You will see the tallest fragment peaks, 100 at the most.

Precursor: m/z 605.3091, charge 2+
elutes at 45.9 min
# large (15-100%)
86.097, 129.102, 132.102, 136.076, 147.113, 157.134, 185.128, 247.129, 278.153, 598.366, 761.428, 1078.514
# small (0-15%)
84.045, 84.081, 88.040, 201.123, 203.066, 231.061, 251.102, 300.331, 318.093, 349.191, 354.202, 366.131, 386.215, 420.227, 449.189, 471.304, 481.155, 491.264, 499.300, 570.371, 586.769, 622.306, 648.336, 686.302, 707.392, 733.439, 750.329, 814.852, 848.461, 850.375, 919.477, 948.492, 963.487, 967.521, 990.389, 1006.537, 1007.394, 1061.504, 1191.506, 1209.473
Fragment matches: {"132.102": "y1", "247.129": "y2", "449.189": "y4", "386.215": "b3", "499.300": "b4", "598.366": "b5", "761.428": "b6", "848.461": "b7", "963.487": "b8", "1078.514": "b9", "471.304": "a4", "570.371": "a5", "733.439": "a6", "203.066": "internal-SD", "231.061": "internal-DD", "251.102": "internal-YS", "318.093": "internal-SDD", "366.131": "internal-YSD", "481.155": "internal-YSDD", "84.045": "imm Q-NH3", "86.097": "imm L/I", "88.040": "imm D", "136.076": "imm Y"}
Leading candidate: RTQIVYSDDL
Conf.: 0.99
Could also be: none
Mods: none
Chemical formula: C52H84N14O19
Intensity explained: 60%
Bond coverage: 7 of 9
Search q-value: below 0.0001
Species: Mus musculus
Precursor neutral mass: 1208.604 Da
Looks chimeric with: LAEQAERYDDMAAAMK/3 at m/z 604.95, with y1 147.113, b2 185.128, y2 278.153, y3 349.191, y4 420.227, y5 491.264, y6 622.306

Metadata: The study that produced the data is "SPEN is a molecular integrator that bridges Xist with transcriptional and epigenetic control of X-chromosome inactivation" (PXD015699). organism=Mus musculus. The sample: material: nuclear extract; extract: GFP-trap immunoprecipitate. The proteins underwent trypsin digestion. Instrument: Q Exactive HF-X, HCD.